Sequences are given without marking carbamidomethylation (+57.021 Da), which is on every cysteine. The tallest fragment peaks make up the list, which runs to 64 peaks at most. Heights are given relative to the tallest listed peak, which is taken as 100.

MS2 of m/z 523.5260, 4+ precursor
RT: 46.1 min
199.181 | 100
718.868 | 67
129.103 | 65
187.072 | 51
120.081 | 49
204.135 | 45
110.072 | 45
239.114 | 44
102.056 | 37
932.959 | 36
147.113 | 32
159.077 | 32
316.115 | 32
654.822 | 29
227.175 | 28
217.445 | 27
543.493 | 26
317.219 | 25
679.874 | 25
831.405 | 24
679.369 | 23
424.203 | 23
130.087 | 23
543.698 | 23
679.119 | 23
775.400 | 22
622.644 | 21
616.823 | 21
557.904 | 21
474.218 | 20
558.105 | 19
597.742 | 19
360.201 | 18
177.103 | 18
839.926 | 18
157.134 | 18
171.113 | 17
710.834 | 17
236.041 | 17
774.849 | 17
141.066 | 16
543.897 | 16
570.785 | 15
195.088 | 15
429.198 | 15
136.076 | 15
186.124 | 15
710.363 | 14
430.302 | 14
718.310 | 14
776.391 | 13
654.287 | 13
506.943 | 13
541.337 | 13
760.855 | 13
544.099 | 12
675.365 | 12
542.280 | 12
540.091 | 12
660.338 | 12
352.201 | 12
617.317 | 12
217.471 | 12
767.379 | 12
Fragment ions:
* 147.11 = y1
* 204.14 = y2
* 317.22 = y3
* 430.30 = y4
* 616.82 = y11^2
* 718.87 = y13^2
* 775.40 = y14^2
* 839.93 = y15^2
* 932.96 = y17^2
* 227.18 = b2
* 542.28 = b5
* 710.83 = b13^2
* 767.38 = b14^2
* 831.41 = b15^2
* 129.10 = y1-H2O
* 130.09 = y1-NH3
* 186.12 = y2-H2O
* 541.34 = y5-NH3
* 710.36 = y13-NH3^2
* 199.18 = a2
* 141.07 = int AS-H2O
* 159.08 = int AS
* 171.11 = int LG
* 187.07 = int GE
* 316.12 = int GEE
* 429.20 = int LGEE
* 102.06 = imm(E)
* 110.07 = imm(H)
* 120.08 = imm(F)
Assignment: ILGEELGFASLHDLQLLGK, carrying a calcium ion in place of two protons (+37.947 Da) at an undetermined site, probability 90%
Organism: Homo sapiens; Neutral mass: 2090.075 Da

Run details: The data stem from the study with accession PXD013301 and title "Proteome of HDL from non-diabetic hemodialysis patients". Organism(s): Homo sapiens. Digestion enzyme: trypsin. The mass spectrometer was Q Exactive.